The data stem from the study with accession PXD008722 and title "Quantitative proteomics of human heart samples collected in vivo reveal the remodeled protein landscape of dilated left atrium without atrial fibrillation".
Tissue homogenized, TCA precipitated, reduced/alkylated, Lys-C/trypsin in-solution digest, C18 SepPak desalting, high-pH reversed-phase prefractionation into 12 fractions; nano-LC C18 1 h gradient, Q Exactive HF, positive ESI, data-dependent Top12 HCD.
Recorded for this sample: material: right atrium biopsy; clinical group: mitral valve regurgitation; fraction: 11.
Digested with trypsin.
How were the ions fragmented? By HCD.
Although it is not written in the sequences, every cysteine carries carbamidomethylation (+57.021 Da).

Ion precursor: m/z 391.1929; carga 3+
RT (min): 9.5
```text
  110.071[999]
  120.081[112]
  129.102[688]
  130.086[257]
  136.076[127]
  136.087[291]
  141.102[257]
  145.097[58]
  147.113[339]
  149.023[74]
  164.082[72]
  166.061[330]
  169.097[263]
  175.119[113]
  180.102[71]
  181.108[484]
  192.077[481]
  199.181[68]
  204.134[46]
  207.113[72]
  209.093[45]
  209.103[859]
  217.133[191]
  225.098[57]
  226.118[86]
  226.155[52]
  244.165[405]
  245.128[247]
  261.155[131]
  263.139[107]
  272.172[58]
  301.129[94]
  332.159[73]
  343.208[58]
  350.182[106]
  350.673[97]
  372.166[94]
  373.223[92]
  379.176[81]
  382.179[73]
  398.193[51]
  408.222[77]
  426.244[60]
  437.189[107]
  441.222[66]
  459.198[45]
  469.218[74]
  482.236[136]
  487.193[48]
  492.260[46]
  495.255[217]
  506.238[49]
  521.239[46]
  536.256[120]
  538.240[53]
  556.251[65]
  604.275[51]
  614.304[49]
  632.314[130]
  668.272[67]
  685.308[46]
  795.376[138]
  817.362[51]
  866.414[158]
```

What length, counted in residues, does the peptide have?
Residues: 10.

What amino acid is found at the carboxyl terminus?
Lysine, K.

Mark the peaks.
147.113 = y1 +K, 261.155 = y2 +N, 408.222 = y3 +F, 495.255 = y4 +S, 632.314 = y5 +H, 795.376 = y6 +Y, 398.193 = y6++, 866.414 = y7 +A, 482.236 = y8++ +P, 209.103 = b2 +AH, 129.102 = y1-H2O, 130.086 = y1-NH3, 614.304 = y5-H2O, 181.108 = a2, 141.102 = int. PA-CO, 169.097 = int. PA, 225.098 = int. HS, 301.129 = int. YH, 332.159 = int. PAY, 372.166 = int. AYH, 459.198 = int. AYHS, 469.218 = int. HPAY, 556.251 = int. PAYHS, 110.071 = H immonium, 120.081 = F immonium, 136.076 = Y immonium

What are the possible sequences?
  AHPAYHSFNK, probability 0.99